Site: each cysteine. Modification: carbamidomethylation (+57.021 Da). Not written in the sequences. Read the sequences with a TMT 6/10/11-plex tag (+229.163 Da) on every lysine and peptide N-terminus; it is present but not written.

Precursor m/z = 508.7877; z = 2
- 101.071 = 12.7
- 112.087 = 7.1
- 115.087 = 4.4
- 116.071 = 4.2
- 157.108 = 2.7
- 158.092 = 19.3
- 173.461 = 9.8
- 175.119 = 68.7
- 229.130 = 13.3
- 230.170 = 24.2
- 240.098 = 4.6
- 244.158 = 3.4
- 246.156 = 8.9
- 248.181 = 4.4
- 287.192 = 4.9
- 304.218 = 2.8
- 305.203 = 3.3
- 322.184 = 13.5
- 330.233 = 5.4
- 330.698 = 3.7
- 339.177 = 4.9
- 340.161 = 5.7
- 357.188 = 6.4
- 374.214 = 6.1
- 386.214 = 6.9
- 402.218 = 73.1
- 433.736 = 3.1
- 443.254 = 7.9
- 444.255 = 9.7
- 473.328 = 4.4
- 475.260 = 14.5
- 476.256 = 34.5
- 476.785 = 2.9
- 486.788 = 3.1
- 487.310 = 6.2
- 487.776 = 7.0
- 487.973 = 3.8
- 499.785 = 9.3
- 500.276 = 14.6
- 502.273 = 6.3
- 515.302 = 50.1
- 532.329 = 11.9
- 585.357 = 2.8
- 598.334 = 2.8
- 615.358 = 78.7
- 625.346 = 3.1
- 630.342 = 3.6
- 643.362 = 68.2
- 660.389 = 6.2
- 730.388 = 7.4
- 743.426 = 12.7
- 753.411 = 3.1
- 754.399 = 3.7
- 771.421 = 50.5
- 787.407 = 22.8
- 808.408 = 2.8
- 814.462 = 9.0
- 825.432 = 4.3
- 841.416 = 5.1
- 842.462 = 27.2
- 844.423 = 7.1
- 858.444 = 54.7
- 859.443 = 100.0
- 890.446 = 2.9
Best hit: GDIQQAR
Probability correct: 99%
Competing matches: nothing close
Modified residues: only the fixed ones
Formula: C39[13C]4H74N13[15N]O14
Monoisotopic mass: 1015.5613 Da
Precursor error: -0.5 ppm
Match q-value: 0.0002
From protein: BAG family molecular chaperone regulator 5 (BAG5, Q9UL15)
Protein positions: 62-68
Precursor neutral mass: 1015.561 Da
Labelled peaks:
m/z 175.119: y(1)
m/z 246.156: y(2)
m/z 374.214: y(3)
m/z 502.273: y(4)
m/z 615.358: y(5)
m/z 730.388: y(6)
m/z 287.192: b(1)
m/z 402.218: b(2)
m/z 515.302: b(3)
m/z 643.362: b(4)
m/z 771.421: b(5)
m/z 842.462: b(6)
m/z 157.108: y(1)-H2O
m/z 158.092: y(1)-NH3
m/z 229.130: y(2)-NH3
m/z 357.188: y(3)-NH3
m/z 598.334: y(5)-NH3
m/z 625.346: b(4)-H2O
m/z 753.411: b(5)-H2O
m/z 754.399: b(5)-NH3
m/z 825.432: b(6)-NH3
m/z 487.310: a(3)
m/z 743.426: a(5)
m/z 814.462: a(6)
m/z 499.785: precursor-H2O^2
m/z 500.276: precursor-NH3^2
m/z 101.071: Q immonium
m/z 112.087: R-NH3 immonium
m/z 230.170: cleaved tag

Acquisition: Sample: Homo sapiens. The digesting enzyme was trypsin. Fragment spectra were generated by HCD and measured on Orbitrap Fusion.